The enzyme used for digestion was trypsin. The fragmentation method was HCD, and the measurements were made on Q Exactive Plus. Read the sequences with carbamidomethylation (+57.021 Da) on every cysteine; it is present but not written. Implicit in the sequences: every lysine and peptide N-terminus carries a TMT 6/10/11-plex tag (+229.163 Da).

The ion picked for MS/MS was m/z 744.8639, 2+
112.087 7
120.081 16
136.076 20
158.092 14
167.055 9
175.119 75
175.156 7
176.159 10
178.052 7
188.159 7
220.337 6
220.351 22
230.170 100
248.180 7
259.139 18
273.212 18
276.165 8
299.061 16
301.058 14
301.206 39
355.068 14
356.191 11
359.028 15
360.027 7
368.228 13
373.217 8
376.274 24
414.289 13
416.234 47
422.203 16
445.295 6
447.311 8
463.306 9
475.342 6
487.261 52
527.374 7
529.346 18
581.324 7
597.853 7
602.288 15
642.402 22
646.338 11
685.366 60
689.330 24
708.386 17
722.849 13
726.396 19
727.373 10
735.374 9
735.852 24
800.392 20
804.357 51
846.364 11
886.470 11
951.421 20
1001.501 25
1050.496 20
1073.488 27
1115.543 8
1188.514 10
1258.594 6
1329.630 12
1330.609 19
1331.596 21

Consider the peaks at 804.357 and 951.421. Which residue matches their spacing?
The spacing of 147.064 matches phenylalanine (F), whose residue mass is 147.068.

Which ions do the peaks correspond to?
| m/z | ion |
|---|---|
| 175.12 | y1 +R |
| 276.17 | y2 +T |
| 685.37 | y5 +FVY |
| 800.39 | y6 +D |
| 1073.49 | y9 +GTD |
| 1188.51 | y10 +D |
| 301.21 | b1 +A |
| 416.23 | b2 +D |
| 689.33 | b5 +GTD |
| 804.36 | b6 +D |
| 951.42 | b7 +F |
| 1050.50 | b8 +V |
| 158.09 | y1-NH3 |
| 259.14 | y2-NH3 |
| 422.20 | y3-NH3 |
| 273.21 | a1 |
| 735.85 | precursor-H2O²⁺ |
| 112.09 | immonium R-NH3 |
| 120.08 | immonium F |
| 136.08 | immonium Y |
| 230.17 | whole tag |

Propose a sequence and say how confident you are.
#1 ADGTDDFVYTR (99%)